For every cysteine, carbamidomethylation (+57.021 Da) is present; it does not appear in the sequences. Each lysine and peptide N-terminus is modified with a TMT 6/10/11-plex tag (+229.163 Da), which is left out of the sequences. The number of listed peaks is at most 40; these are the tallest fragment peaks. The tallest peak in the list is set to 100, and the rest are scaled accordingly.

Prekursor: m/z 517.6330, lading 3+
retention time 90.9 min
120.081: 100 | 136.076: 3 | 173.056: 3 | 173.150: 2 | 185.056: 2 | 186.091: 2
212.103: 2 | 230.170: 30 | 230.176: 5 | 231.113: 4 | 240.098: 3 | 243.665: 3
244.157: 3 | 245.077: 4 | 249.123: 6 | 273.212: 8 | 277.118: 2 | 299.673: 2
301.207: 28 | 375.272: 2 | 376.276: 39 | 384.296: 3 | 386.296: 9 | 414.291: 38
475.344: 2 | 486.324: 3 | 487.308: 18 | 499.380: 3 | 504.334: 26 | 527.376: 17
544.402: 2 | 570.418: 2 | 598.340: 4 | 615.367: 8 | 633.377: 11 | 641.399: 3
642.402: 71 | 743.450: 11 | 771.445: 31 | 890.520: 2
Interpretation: AIIDEFEQK
Confidence: 0.99
Calculated mass: 1549.8758 Da
Explained intensity: 90%
Backbone bonds with an ion: 8 of 8
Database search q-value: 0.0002
Source protein: Condensin complex subunit 1 (NCAPD2, Q15021)
Location: 1280-1288
Organism: Homo sapiens
Neutral mass: 1549.877 Da
Order not shown by the fragments: none
Annotated peaks:
m/z 120.081: F immonium
m/z 642.402: b(4)
m/z 376.276: y(1)
m/z 414.291: b(2)
m/z 771.445: b(5)
m/z 230.170: whole tag
m/z 301.207: b(1)
m/z 504.334: y(2)
m/z 487.308: y(2)-NH3
m/z 527.376: b(3)
m/z 633.377: y(3)
m/z 743.450: a(5)
m/z 386.296: a(2)
m/z 615.367: y(3)-H2O
m/z 273.212: a(1)
m/z 249.123: internal-EF-CO
m/z 245.077: internal-DE
m/z 244.157: y(2)-NH3++
m/z 486.324: y(2)-H2O
m/z 499.380: a(3)
m/z 277.118: internal-EF

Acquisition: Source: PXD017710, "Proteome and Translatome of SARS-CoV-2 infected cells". Taxonomy: Homo sapiens. Human cells were infected with SARS-CoV-2 and their proteome and translatome were profiled at 2, 6, 10 and 24 hours after infection. Samples were multiplexed with TMT labelling, with a bridge channel of control sample, and the pooled multiplex was fractionated by high-pH reversed-phase chromatography. Recorded for this sample: run type: fraction series; material: cells; fraction: 3. For digestion, trypsin was used. Spectra from Q Exactive HF, fragmentation method HCD.